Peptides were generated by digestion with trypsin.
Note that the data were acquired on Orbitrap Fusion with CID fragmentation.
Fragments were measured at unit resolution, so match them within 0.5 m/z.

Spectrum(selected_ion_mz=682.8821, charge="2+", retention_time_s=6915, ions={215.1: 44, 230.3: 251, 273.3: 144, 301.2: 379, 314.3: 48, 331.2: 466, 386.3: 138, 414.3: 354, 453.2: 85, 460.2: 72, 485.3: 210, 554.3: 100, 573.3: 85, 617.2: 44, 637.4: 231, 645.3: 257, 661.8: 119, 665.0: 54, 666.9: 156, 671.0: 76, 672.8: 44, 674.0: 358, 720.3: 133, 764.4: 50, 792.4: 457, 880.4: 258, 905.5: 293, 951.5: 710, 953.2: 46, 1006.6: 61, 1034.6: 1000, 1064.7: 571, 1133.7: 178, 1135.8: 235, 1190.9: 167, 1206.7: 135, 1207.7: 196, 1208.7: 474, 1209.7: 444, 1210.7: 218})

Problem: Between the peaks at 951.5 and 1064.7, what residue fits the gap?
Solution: The separation is 113.2, consistent with leucine or isoleucine (L/I) at residue mass 113.1.

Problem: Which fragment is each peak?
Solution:
y2-17: 215.1
a1: 273.3
b1: 301.2
y3-17: 314.3
y3: 331.2
a2: 386.3
b2: 414.3
y4: 460.2
b3: 485.3
y5: 573.3
b4: 645.3
prec-18(2+): 674.0
y6: 720.3
a5: 764.4
b5: 792.4
y7: 880.4
b6: 905.5
y8: 951.5
a7: 1006.6
b7: 1034.6
y9: 1064.7
b8: 1133.7

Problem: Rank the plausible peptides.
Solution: [+229.1629]-AIAC[+57.0215]FLEVGR - 99%